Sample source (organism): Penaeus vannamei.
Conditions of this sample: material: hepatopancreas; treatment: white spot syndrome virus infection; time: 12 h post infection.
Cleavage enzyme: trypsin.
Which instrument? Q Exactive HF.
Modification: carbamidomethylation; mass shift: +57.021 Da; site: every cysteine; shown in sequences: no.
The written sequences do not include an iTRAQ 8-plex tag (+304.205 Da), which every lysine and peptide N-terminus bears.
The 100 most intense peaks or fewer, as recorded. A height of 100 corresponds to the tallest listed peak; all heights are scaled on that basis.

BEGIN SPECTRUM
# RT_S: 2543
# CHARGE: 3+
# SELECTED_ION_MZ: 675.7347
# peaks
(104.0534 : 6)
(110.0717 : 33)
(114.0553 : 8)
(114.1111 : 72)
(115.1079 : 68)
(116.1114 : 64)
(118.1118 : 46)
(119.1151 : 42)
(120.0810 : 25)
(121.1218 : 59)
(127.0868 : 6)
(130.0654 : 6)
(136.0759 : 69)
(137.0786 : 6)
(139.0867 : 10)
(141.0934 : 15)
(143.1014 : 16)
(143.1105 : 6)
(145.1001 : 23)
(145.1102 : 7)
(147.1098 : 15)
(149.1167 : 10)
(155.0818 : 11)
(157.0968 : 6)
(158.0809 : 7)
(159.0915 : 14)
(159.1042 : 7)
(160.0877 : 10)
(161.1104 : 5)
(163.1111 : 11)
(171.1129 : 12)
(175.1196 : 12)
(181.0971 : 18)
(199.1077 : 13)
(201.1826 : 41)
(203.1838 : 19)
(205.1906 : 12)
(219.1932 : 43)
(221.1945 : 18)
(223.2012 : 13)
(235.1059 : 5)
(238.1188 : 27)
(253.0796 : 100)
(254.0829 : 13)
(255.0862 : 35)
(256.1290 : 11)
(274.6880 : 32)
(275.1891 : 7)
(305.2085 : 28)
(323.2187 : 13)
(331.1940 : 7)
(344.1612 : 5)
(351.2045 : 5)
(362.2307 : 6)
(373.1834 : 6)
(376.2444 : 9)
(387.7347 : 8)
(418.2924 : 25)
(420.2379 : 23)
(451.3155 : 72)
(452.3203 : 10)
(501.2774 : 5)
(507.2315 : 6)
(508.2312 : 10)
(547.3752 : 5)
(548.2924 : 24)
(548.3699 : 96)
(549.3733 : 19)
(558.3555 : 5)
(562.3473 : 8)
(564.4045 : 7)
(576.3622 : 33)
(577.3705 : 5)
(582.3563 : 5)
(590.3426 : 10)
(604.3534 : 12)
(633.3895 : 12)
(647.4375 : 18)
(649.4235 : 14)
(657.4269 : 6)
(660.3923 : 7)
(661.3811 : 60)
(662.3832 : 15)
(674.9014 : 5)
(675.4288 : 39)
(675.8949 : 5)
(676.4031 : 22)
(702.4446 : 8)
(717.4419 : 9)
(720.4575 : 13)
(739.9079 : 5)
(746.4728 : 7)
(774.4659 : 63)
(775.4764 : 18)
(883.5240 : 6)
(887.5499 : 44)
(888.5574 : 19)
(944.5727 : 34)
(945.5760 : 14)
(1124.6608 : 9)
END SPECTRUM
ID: DQLLLGPTYATPK - 99%
Precursor error: +2.7 ppm
Share of listed intensity explained: 53%
Bonds covered: 11 of 12
Species: Penaeus vannamei
Neutral mass: 2024.182 Da
Identified fragments: y1 (451.3155), y2 (548.3699), y2²⁺ (274.6880), y3 (649.4235), y4 (720.4575), y5 (883.5240), b1 (420.2379), b2 (548.2924), b3 (661.3811), b4 (774.4659), b5 (887.5499), b6 (944.5727), y4-H2O (702.4446), b8-H2O (1124.6608), a3 (633.3895), a4 (746.4728), internal GPT-H2O (238.1188), internal GPT (256.1290), immonium Y (136.0759), reporter ion (114.1111), reporter ion (115.1079), reporter ion (116.1114), reporter ion (118.1118), reporter ion (119.1151), reporter ion (121.1218), immonium Y M+1 (137.0786), y2²⁺ M+1 (275.1891), y1 M+1 (452.3203), y2 M+1 (549.3733), b3 M+1 (662.3832), b4 M+1 (775.4764), b5 M+1 (888.5574), b6 M+1 (945.5760)